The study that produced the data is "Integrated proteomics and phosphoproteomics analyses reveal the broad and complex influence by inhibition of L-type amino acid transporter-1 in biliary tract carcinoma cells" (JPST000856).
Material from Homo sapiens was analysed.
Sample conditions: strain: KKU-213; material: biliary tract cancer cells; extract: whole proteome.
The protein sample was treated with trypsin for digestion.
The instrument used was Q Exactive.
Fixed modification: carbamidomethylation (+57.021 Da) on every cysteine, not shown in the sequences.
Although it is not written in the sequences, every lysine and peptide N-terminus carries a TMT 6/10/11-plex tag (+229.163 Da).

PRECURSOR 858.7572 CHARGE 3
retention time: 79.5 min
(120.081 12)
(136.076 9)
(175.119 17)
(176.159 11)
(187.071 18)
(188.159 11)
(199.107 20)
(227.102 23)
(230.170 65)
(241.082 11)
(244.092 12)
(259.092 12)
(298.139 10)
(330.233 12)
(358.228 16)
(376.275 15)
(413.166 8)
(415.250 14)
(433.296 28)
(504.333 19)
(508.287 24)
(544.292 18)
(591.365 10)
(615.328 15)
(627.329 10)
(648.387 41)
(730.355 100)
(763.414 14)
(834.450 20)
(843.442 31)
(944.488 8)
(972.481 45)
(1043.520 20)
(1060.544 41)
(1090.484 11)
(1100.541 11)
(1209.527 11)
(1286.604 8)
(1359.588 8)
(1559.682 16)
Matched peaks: internal AD 187.071, internal PE-CO 199.107, internal PE 227.102, intact tag 230.170, internal EE-H2O 241.082, internal GGE 244.092, internal EE 259.092, internal PEA 298.139, y_1 376.275, internal PEAN[Deamidated] 413.166, b_2 415.250, y_2 433.296, y_3 504.333, b_3 544.292, y_4 591.365, b_4 615.328, y_5 648.387, b_5 730.355, y_6 763.414, y_7 834.450, b_6 843.442, a_7 944.488, b_7 972.481, b_8 1043.520, y_9 1060.544, b_9 1100.541, b_11 1286.604
Rank 1: GQEADLEAGGEEVPEAN[Deamidated]GSAGK
Confidence: 99%
Other candidates: none
Modified residues: deamidation on N17 | Formula: C101[13C]8H174N26[15N]2O43 | Calculated mass: 2573.2499 Da | Explained intensity: 79% | Cleavages seen: 17 of 21 | Species: Homo sapiens | Precursor neutral mass: 2573.250 Da